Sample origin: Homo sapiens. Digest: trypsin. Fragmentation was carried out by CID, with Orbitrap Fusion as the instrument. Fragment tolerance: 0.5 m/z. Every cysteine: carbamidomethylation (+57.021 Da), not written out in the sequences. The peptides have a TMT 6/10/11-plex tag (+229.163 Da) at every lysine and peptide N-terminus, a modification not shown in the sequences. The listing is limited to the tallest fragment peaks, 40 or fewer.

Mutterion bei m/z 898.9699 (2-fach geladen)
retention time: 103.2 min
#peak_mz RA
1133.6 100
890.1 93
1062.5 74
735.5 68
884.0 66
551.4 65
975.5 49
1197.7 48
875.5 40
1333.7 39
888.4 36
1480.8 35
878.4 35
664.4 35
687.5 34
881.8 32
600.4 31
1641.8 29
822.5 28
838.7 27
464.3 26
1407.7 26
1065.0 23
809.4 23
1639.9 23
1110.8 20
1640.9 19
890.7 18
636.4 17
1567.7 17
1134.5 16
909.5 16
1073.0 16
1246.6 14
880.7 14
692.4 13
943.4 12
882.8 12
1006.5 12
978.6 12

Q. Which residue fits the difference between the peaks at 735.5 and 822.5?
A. The spacing of 87.0 matches serine (S), whose residue mass is 87.0.

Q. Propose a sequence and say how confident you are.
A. SFSLASSSNSPISQR
How sure: almost certain, 99%
Other contenders: none in contention

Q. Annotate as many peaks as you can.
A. b2 (464.3); b3 (551.4); y5 (600.4); a4 (636.4); b4 (664.4); y6 (687.5); b5 (735.5); b6 (822.5); y8 (888.4); precursor-H2O^2 (890.1); b7 (909.5); y9 (975.5); b8-H2O (978.6); y10 (1062.5); y11 (1133.6); y11+i (1134.5); b10 (1197.7); y12 (1246.6); y13 (1333.7); b12 (1407.7); y14 (1480.8)

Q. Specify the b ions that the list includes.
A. b2, b3, b4, b5, b6, b7, b10 and b12.

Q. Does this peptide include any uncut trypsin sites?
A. No site was missed.